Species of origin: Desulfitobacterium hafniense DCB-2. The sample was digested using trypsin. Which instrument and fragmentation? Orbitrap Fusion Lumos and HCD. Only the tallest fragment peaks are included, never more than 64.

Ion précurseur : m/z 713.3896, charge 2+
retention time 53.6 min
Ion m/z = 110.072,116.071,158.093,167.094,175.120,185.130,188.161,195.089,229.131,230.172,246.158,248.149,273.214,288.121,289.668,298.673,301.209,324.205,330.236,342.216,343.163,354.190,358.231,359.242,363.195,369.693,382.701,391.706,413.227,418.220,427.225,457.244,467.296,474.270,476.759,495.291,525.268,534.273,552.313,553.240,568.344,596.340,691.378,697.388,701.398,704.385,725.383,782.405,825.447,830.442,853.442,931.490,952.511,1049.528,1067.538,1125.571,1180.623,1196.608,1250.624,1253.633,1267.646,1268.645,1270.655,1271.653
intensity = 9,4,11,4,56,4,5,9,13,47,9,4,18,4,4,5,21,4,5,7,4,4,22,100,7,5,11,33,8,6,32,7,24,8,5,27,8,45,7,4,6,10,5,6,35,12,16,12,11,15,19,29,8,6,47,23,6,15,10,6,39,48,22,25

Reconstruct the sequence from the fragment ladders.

At charge 2+, a precursor m/z of 713.3896 gives a neutral mass of 1424.765 Da.

Reading from the C-terminal end, the y series starts at water plus a proton (19.018):
y1 175.120: +156.102 = R
y2 246.158: +71.038 = A
y3 359.242: +113.084 = L/I
y4 474.270: +115.028 = D
y? 701.398: +227.128 = a gap that could be A + R, or L/I + N, or Q + V
y? 830.442: +129.044 = E
y? 931.490: +101.048 = T
y? 1125.571: +194.081 = a gap that could be G + H
Interval from the last y ion to the full peptide (MH+): 300.20 = A with the terminal +229.16

b fragments, read from the N-terminus, starting with one proton (1.007):
b1 301.209: +300.202 = A with the terminal +229.16
b2 358.231: +57.022 = G
b3 495.291: +137.060 = H
b4 596.340: +101.049 = T
b5 725.383: +129.043 = E
b6 782.405: +57.022 = G
b7 853.442: +71.037 = A
b8 952.511: +99.069 = V
b9 1067.538: +115.027 = D
b10 1180.623: +113.085 = L/I
Remaining mass between the last b ion and MH+ - H2O: 227.14 = a gap that could be A + R, or L/I + N, or Q + V

The peptide comes out as (tmt)-AGHTEGAVDLAR, calculated mass 1424.757 Da. Caveat: nothing in these steps tells L from I.

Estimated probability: 0.99
Annotation: immonium H (110.072), y1-NH3 (158.093), internal-GH-CO (167.094), y1 (175.120), internal-LA (185.130), internal-GH (195.089), y2-NH3 (229.131), tag ion (230.172), y2 (246.158), a1 (273.214), internal-TEG (288.121), b1 (301.209), a2 (330.236), y3-NH3 (342.216), internal-GAVD (343.163), b2 (358.231), y3 (359.242), b6-H2O^2+ (382.701), b6^2+ (391.706), b7-H2O^2+ (418.220), b7^2+ (427.225), y4-NH3 (457.244), a3 (467.296), y4 (474.270), b8^2+ (476.759), b3 (495.291), b9-H2O^2+ (525.268), b9^2+ (534.273), a4 (568.344), b4 (596.340), a5 (697.388), y7 (701.398), precursor-H2O^2+ (704.385), b5 (725.383), b6 (782.405), a7 (825.447), y8 (830.442), b7 (853.442), y9 (931.490), b8 (952.511), b9-H2O (1049.528), b9 (1067.538), y11 (1125.571), b10 (1180.623)